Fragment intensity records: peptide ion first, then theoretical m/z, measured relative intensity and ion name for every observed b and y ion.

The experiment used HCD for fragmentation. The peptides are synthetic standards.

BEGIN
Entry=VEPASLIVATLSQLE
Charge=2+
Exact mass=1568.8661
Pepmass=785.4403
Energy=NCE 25
148.06 <0.73> (y1)
229.12 <0.31> (b2)
261.14 <1.00> (y2)
326.17 <0.03> (b3)
389.20 <0.20> (y3)
397.21 <0.04> (b4)
476.24 <0.22> (y4)
484.24 <0.10> (b5)
589.32 <0.17> (y5)
597.32 <0.33> (b6)
690.37 <0.30> (y6)
710.41 <0.67> (b7)
761.40 <0.39> (y7)
809.48 <0.46> (b8)
860.47 <0.31> (y8)
880.51 <0.29> (b9)
973.56 <0.10> (y9)
981.56 <0.13> (b10)
END

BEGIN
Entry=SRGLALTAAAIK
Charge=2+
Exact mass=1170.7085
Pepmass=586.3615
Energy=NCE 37
147.11 <0.49> (y1)
244.14 <0.04> (b2)
260.20 <0.26> (y2)
299.69 <0.01> (b6^2)
301.16 <0.01> (b3)
331.23 <0.11> (y3)
350.21 <0.09> (b7^2)
385.73 <0.25> (b8^2)
402.27 <0.06> (y4)
414.25 <0.01> (b4)
421.25 <0.14> (b9^2)
456.77 <0.02> (b10^2)
473.31 <0.02> (y5)
485.28 <0.04> (b5)
574.36 <0.02> (y6)
598.37 <0.10> (b6)
687.44 <0.02> (y7)
699.41 <0.17> (b7)
758.48 <0.03> (y8)
770.45 <0.40> (b8)
841.49 <0.47> (b9)
912.53 <1.00> (b10)
928.58 <0.04> (y10)
1025.61 <0.15> (b11)
END

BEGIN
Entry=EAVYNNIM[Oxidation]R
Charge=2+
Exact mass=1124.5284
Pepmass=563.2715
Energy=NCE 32
175.12 <0.19> (y1)
201.09 <0.90> (b2)
300.16 <0.18> (b3)
322.15 <0.18> (y2)
413.70 <0.10> (y6^2)
435.24 <0.16> (y3)
463.23 <0.03> (y7^2)
549.28 <0.40> (y4)
663.32 <0.91> (y5)
826.39 <1.00> (y6)
925.46 <0.19> (y7)
996.49 <0.02> (y8)
END

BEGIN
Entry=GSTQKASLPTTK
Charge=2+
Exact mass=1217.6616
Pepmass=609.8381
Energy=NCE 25
145.06 <0.02> (b2)
147.11 <0.20> (y1)
246.11 <0.03> (b3)
248.16 <0.29> (y2)
349.21 <0.03> (y3)
374.17 <0.19> (b4)
423.26 <0.03> (y8^2)
446.26 <0.93> (y4)
487.29 <0.23> (y9^2)
502.26 <0.13> (b5)
536.79 <0.02> (b11^2)
537.81 <0.47> (y10^2)
559.34 <0.18> (y5)
573.30 <0.22> (b6)
581.33 <0.10> (y11^2)
646.38 <0.46> (y6)
660.33 <0.12> (b7)
717.41 <1.00> (y7)
773.42 <0.63> (b8)
845.51 <0.52> (y8)
870.47 <0.04> (b9)
971.52 <0.14> (b10)
973.57 <0.11> (y9)
1072.56 <0.14> (b11)
1074.62 <0.02> (y10)
END

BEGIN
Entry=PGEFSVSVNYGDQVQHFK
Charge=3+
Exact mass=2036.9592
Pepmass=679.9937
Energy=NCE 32
147.11 <0.23> (y1)
155.08 <0.46> (b2)
284.12 <0.91> (b3)
294.18 <0.40> (y2)
393.72 <0.04> (y6^2)
431.19 <0.41> (b4)
431.24 <0.47> (y3)
451.23 <0.06> (y7^2)
479.74 <0.17> (y8^2)
518.22 <0.33> (b5)
559.30 <0.36> (y4)
561.27 <0.28> (y9^2)
617.29 <0.27> (b6)
618.29 <0.28> (y10^2)
658.37 <0.30> (y5)
667.83 <0.06> (y11^2)
704.33 <0.34> (b7)
711.34 <0.16> (y12^2)
760.88 <0.04> (y13^2)
786.43 <0.27> (y6)
803.39 <0.10> (b8)
804.39 <0.14> (y14^2)
877.93 <0.04> (y15^2)
901.45 <0.31> (y7)
917.44 <0.21> (b9)
942.45 <0.09> (y16^2)
958.47 <1.00> (y8)
970.96 <0.09> (y17^2)
1121.54 <0.39> (y9)
1235.58 <0.43> (y10)
1252.55 <0.03> (b12)
1334.65 <0.06> (y11)
1421.68 <0.14> (y12)
END

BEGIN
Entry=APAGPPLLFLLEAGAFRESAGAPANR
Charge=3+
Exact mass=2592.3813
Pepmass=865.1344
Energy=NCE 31
169.10 <0.16> (b2)
175.12 <0.05> (y1)
240.13 <0.07> (b3)
297.16 <0.11> (b4)
394.21 <0.04> (b5)
457.25 <0.02> (y4)
528.29 <0.01> (y5)
585.31 <0.01> (y6)
604.35 <0.03> (b7)
652.33 <0.02> (y13^2)
687.85 <0.08> (y14^2)
717.43 <0.02> (b8)
743.38 <0.02> (y8)
752.37 <0.07> (y15^2)
808.91 <0.08> (y16^2)
864.50 <0.01> (b9)
865.45 <1.00> (y17^2)
872.42 <0.02> (y9)
938.99 <0.18> (y18^2)
995.53 <0.10> (y19^2)
1052.07 <0.04> (y20^2)
1100.60 <0.20> (y21^2)
1149.12 <0.16> (y22^2)
1177.63 <0.19> (y23^2)
1213.15 <0.15> (y24^2)
END

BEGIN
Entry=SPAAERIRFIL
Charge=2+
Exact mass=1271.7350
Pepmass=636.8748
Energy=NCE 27
132.10 <0.16> (y1)
185.09 <0.16> (b2)
245.19 <0.14> (y2)
256.13 <0.15> (b3)
409.27 <0.42> (y6^2)
441.25 <0.47> (b8^2)
456.21 <0.13> (b5)
514.79 <0.25> (b9^2)
544.83 <0.24> (y9^2)
548.36 <0.09> (y4)
571.33 <1.00> (b10^2)
593.36 <0.13> (y10^2)
612.31 <0.11> (b6)
661.44 <0.12> (y5)
725.39 <0.08> (b7)
1028.56 <0.07> (b9)
END

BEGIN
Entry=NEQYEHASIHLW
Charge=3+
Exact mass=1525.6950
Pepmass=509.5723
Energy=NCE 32
205.10 <1.00> (y1)
244.09 <0.40> (b2)
318.18 <0.84> (y2)
372.15 <0.11> (b3)
432.23 <0.67> (y7^2)
455.24 <0.42> (y3)
496.75 <0.46> (y8^2)
568.32 <0.10> (y4)
578.28 <0.86> (y9^2)
605.27 <0.10> (b10^2)
642.31 <0.15> (y10^2)
655.36 <0.36> (y5)
706.83 <0.19> (y11^2)
726.39 <0.59> (y6)
863.45 <0.33> (y7)
959.39 <0.12> (b8)
992.49 <0.13> (y8)
1072.47 <0.07> (b9)
1155.56 <0.11> (y9)
END

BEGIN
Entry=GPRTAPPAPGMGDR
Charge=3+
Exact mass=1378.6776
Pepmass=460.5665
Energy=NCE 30
155.08 <0.15> (b2)
175.12 <0.32> (y1)
290.66 <0.89> (b6^2)
316.64 <0.88> (y6^2)
339.19 <0.49> (b7^2)
347.17 <0.04> (y3)
374.71 <0.17> (b8^2)
478.21 <0.33> (y4)
483.27 <0.18> (b5)
535.23 <0.60> (y5)
580.32 <0.13> (b6)
632.28 <1.00> (y6)
703.32 <0.10> (y7)
748.41 <0.50> (b8)
800.37 <0.12> (y8)
END

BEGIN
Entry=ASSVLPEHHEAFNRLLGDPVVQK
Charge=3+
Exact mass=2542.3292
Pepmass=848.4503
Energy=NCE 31
147.11 <0.09> (y1)
275.17 <0.12> (y2)
345.18 <0.13> (b4)
374.24 <0.10> (y3)
458.26 <0.03> (b5)
570.36 <0.43> (y5)
821.42 <0.06> (b8)
855.49 <0.03> (y8)
861.97 <0.04> (y15^2)
930.50 <1.00> (y16^2)
987.50 <0.31> (b18^2)
1043.55 <0.25> (y18^2)
1085.56 <0.08> (b20^2)
1100.09 <0.04> (y19^2)
1135.09 <0.04> (b21^2)
END

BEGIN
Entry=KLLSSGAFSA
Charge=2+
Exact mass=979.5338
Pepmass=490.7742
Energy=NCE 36
177.09 <1.00> (y2)
242.19 <0.05> (b2)
324.16 <0.04> (y3)
355.27 <0.11> (b3)
442.30 <0.05> (b4)
446.25 <0.01> (b9^2)
529.33 <0.02> (b5)
586.36 <0.16> (b6)
657.39 <0.77> (b7)
804.46 <0.24> (b8)
891.49 <0.02> (b9)
END

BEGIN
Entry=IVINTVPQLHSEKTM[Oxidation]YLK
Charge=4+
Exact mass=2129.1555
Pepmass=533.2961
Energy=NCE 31
147.11 <0.04> (y1)
213.16 <0.28> (b2)
260.20 <0.02> (y2)
326.24 <0.01> (b3)
423.26 <0.01> (y3)
440.29 <0.01> (b4)
497.59 <0.16> (y12^3)
508.26 <0.01> (y8^2)
541.33 <0.03> (b5)
570.30 <0.01> (y4)
576.79 <0.04> (y9^2)
633.33 <0.05> (y10^2)
671.34 <0.03> (y5)
697.36 <0.04> (y11^2)
745.89 <1.00> (y12^2)
795.42 <0.11> (y13^2)
799.44 <0.01> (y6)
845.95 <0.10> (y14^2)
902.97 <0.11> (y15^2)
928.48 <0.01> (y7)
1015.51 <0.05> (y8)
1152.57 <0.05> (y9)
1265.66 <0.02> (y10)
1490.77 <0.01> (y12)
END